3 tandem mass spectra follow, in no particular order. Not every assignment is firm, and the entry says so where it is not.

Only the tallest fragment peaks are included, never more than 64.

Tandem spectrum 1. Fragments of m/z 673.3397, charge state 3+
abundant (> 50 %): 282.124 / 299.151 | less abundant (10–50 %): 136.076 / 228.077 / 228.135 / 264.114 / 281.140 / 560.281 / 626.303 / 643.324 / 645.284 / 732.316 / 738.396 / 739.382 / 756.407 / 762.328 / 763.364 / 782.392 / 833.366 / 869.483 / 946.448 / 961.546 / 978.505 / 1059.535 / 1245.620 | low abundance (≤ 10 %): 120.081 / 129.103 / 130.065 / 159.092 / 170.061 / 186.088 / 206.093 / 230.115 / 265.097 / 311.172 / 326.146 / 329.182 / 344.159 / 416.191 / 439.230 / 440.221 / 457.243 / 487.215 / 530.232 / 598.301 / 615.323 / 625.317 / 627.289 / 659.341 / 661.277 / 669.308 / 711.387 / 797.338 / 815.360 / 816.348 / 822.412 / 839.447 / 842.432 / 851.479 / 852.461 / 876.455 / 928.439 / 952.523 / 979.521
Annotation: 669.31 y(6), 782.39 y(7), 978.51 y(9), 763.36 b(7), 876.46 b(8), 129.10 y(1)-H2O, 560.28 b(10)-NH3 2+, 120.08 immonium F, 136.08 immonium Y
Rank 1: KM(+15.99)TVASELYPVIC(+57.02)GSAFK at M+1 - low, 50%

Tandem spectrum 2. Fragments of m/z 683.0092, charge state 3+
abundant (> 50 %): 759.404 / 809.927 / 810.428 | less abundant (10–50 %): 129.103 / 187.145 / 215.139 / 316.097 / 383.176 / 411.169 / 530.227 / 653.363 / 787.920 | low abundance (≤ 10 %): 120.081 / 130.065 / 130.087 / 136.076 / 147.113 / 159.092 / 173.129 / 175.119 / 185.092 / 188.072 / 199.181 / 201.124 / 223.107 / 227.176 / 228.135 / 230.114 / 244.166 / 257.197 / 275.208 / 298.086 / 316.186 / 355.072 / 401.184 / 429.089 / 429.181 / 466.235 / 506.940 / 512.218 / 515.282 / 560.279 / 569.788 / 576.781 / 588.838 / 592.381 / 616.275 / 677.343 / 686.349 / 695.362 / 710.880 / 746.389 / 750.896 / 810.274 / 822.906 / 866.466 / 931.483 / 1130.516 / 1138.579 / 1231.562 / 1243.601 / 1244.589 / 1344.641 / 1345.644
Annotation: 147.11 y(1), 275.21 y(2), 592.38 y(5), 588.84 y(10) 2+, 653.36 y(11) 2+, 710.88 y(12) 2+, 759.40 y(13) 2+, 809.93 y(14) 2+, 866.47 y(15) 2+, 316.10 b(3), 429.18 b(4), 530.23 b(5), 129.10 y(1)-H2O, 130.09 y(1)-NH3, 257.20 y(2)-H2O, 750.90 y(13)-NH3 2+, 298.09 b(3)-H2O, 411.17 b(4)-H2O, 512.22 b(5)-H2O, 401.18 a(4), 677.34 precursor-NH3 3+, 187.15 int(TI-CO), 215.14 int(TI), 316.19 int(TIT), 120.08 immonium F, 810.43 y(14) 2+ iso1
Rank 1: C(+39.99)ATITPDEARVEEFGLKK - medium, 70%

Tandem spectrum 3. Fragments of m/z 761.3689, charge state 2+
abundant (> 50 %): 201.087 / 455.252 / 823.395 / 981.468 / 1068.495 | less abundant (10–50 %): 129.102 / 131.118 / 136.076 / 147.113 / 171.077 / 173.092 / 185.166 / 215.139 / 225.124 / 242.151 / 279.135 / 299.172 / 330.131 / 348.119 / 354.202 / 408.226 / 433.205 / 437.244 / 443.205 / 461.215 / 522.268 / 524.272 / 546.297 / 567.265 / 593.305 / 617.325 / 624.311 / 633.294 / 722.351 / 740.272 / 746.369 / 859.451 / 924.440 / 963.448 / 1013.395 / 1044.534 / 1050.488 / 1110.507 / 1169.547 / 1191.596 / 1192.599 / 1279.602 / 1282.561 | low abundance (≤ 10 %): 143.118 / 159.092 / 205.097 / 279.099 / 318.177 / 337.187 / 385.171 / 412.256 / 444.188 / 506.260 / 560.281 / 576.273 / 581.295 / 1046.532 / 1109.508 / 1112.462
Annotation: 147.11 y(1), 318.18 y(3), 433.21 y(4), 617.33 y(6), 746.37 y(7), 859.45 y(8), 1044.53 y(10), 1191.60 y(11), 201.09 b(2), 330.13 b(3), 129.10 y(1)-H2O, 173.09 a(2), 1192.60 y(11) iso1
Rank 1: AEEFGQLEALDNGK at M+1 - high, 99%
Backbone bonds with an ion: 9 of 13

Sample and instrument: Digestion: trypsin. Precursors were fragmented using HCD; instrument: Q Exactive.